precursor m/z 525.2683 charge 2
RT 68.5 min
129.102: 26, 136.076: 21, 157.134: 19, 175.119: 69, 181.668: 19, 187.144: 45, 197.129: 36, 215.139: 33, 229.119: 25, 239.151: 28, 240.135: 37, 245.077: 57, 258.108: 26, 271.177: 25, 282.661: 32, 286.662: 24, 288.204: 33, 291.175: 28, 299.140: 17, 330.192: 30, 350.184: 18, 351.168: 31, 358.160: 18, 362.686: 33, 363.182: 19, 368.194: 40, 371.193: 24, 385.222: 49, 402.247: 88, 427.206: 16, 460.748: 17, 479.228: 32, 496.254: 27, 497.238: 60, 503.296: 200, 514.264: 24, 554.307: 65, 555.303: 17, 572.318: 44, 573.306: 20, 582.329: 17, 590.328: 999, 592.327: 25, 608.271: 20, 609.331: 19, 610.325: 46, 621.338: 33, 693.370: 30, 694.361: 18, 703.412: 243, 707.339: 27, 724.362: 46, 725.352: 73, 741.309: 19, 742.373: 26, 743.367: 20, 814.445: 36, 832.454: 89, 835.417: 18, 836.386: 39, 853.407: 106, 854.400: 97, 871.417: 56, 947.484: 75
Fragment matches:
  175.119 y(1)+
  385.222 y(3)-H2O+
  621.338 y(5)+
Candidate: GEEIFAEVR
Certainty: 90%
Other candidates: none in contention
Mods: none | Molecular formula: C46H72N12O16 | Cleavages seen: 2 of 8 | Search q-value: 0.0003 | Protein: Mycoketide-CoA synthase (pks12, I6XD69) | Position in protein: 1093-1101 | Precursor neutral mass: 1048.522 Da
Probably co-isolated: QKQELDEISTNIR, 3+, precursor 525.28. Ions: y(2)+ 288.204, y(3)+ 402.247, y(4)+ 503.296, b(4)+ 514.264, y(5)+ 590.328, y(6)+ 703.412, b(6)+ 742.373, y(7)+ 832.454, b(7)+ 871.417, y(8)+ 947.484

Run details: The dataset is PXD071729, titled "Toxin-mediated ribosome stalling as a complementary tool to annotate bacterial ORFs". The material is from Mycobacterium tuberculosis H37Rv. Cultures induced with anhydrotetracycline 36 h, labelled with azidohomoalanine 12 h; newly synthesized proteins captured on alkyne click-chemistry resin, on-column trypsin digestion; label-free LC-MS/MS on Orbitrap Eclipse. Peptides were generated by digestion with trypsin. The instrument used was Orbitrap Eclipse.